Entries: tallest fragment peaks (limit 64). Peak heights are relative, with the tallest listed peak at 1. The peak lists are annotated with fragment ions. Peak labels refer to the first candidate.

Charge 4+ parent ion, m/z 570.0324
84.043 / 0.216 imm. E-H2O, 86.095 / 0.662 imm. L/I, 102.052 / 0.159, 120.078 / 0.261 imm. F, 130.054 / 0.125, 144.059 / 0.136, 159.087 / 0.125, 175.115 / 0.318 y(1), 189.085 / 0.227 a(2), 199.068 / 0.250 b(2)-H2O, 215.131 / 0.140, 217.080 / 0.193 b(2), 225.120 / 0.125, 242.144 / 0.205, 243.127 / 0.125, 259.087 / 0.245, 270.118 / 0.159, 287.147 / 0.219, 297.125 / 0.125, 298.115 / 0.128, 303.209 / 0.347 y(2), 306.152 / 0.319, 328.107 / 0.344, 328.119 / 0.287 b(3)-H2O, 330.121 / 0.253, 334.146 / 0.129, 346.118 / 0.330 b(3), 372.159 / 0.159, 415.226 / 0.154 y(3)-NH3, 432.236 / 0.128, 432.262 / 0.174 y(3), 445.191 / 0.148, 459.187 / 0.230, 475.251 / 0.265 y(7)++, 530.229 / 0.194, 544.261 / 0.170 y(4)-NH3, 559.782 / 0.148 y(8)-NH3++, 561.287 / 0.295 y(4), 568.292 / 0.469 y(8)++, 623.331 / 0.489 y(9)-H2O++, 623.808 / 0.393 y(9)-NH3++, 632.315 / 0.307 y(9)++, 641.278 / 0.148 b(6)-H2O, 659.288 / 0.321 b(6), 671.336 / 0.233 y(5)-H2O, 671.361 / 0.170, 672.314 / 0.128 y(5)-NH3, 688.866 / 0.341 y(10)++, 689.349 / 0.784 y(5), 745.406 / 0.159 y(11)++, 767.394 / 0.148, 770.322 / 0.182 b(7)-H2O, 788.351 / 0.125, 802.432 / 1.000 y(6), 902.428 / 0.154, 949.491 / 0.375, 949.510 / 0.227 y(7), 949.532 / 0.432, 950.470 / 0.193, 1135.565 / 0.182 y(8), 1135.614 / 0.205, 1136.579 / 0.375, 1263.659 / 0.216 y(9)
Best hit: DTELAEELLQWFLQEEKR
Conf.: secure
Modifications: none
Elemental formula: C102H157N25O34
Share of listed intensity explained: 62%
Backbone bonds with an ion: 14 of 17
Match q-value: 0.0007
Source protein: Clathrin heavy chain 1 (CLTC, Q00610)
Position in protein: 1546-1563
Taxon: Homo sapiens
Neutral mass: 2276.100 Da

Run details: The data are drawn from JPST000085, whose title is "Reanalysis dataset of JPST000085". The sample comes from Homo sapiens. iPSC (585A1) protein digest analysed without prefractionation on a 2-m monolithic silica C18 capillary column, TripleTOF 5600; searched with ProteinPilot, X!Tandem and Comet against UniProt/Swiss-Prot human, 1% FDR. The sample: strain: 585A1 induced pluripotent stem cell line; material: cells. Proteins were cut into peptides with trypsin. MS/MS acquired on TripleTOF 5600.